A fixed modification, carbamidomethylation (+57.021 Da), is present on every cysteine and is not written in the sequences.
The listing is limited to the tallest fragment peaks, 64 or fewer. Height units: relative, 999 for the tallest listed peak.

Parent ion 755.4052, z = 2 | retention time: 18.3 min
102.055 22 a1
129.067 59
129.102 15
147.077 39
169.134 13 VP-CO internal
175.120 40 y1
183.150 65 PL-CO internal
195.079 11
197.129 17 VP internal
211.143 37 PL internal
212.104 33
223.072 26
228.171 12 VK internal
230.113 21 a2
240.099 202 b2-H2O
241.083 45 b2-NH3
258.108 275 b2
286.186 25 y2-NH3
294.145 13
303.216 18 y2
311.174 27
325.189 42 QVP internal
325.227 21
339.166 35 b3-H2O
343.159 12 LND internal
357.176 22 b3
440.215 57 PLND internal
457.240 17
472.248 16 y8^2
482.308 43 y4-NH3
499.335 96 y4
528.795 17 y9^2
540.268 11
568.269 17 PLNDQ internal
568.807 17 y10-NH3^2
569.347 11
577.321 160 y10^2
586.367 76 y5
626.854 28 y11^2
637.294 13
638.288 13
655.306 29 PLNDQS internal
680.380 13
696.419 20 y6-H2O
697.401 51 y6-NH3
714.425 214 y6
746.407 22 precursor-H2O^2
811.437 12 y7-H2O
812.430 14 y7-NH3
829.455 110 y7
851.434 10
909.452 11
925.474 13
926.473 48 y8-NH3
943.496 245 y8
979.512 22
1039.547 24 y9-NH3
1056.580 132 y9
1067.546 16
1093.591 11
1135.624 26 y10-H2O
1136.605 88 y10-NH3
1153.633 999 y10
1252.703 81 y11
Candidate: EQVPLNDQSPVKR
Reliability: high, 99%
Mods: none
Calculated mass: 1508.7947 Da
Intensity explained: 90%
Observed mass: 1508.796 Da
Order not shown by the fragments: E1-Q2, P10-V11

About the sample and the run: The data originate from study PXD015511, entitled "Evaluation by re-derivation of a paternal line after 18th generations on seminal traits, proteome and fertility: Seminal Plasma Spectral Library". This one is from Oryctolagus cuniculus. Recorded for this sample: strain: paternal line R; material: seminal plasma; extract: 1D SDS-PAGE gel slices, in-gel trypsin digest. Enzymatic digestion was performed using trypsin. Data acquired on TripleTOF 5600.